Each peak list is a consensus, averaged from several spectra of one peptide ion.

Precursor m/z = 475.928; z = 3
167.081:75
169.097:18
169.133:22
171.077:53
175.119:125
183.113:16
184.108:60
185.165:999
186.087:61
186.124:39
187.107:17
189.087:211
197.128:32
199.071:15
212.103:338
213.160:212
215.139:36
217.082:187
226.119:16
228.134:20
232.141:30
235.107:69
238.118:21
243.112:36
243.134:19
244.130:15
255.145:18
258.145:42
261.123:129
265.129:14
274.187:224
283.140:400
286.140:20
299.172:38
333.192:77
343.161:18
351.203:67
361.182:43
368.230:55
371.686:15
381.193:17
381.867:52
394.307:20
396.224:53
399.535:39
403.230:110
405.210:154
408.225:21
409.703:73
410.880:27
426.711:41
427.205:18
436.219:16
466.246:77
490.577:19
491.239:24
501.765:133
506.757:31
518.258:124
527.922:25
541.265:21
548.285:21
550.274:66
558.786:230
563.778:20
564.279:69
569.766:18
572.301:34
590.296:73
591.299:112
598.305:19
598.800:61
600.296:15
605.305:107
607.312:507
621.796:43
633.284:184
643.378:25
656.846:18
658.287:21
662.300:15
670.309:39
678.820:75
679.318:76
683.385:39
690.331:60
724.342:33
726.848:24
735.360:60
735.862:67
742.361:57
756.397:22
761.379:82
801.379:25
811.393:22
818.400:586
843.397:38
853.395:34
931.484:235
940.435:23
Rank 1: IVPNALGKDDEVR 0.99
Modified residues: none | Elemental formula: C61H104N18O21 | Calculated monoisotopic mass: 1424.7623 Da | Matched intensity: 64% | Protein match: Formate acetyltransferase 1 (pflB, P09373) | Position in protein: 670-682 | Order taken from the database: none
Annotation: 169.133: int. VP-CO; 175.119: y1; 184.108: int. PN-CO; 185.165: a2; 186.087: int. NA; 186.124: int. GK; 197.128: int. VP; 212.103: int. PN; 213.160: b2; 244.130: int. KD; 274.187: y2; 283.140: int. PNA; 299.172: int. NAL; 381.193: y6++; 396.224: int. PNAL; 403.230: y3; 405.210: y11+++; 409.703: y7++; 466.246: y8++; 501.765: y9++; 518.258: y4; 550.274: y10-NH3++; 558.786: y10++; 598.305: y11-H2O++; 598.800: y11-NH3++; 607.312: y11++; 633.284: y5; 656.846: y12++; 761.379: y6; 801.379: y7-NH3; 818.400: y7; 931.484: y8

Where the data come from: The sample under study is from Escherichia coli. The fragments were produced by HCD.